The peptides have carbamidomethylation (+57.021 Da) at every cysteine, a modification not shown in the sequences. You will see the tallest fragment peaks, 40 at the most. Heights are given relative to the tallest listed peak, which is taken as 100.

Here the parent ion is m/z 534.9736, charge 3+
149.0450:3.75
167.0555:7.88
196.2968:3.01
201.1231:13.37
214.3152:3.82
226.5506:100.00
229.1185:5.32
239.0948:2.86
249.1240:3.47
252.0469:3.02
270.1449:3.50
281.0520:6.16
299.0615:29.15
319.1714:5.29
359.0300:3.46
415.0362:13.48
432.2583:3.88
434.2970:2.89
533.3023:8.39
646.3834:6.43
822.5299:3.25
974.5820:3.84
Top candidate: DLISSLASGLLTIGSR (0.90)
Monoisotopic mass: 1601.8988 Da
Mass error: +0.1 ppm
Matched intensity: 20%
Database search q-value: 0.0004
Fragment ions:
201.1231	a2
229.1185	b2
319.1714	y3
432.2583	y4
533.3023	y5
646.3834	y6
974.5820	y10

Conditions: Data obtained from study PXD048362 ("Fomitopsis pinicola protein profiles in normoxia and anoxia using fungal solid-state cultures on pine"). This one is from Fomitopsis pinicola. Shotgun proteomics compared the brown-rot fungus Fomitopsis pinicola grown in solid-state culture on pine wood under normoxia (air) and anoxia (nitrogen). The aim was to characterise the molecular changes, including wood-degrading enzymes, induced by each atmosphere. The peptides result from digestion with trypsin. Recorded on Orbitrap Exploris 480.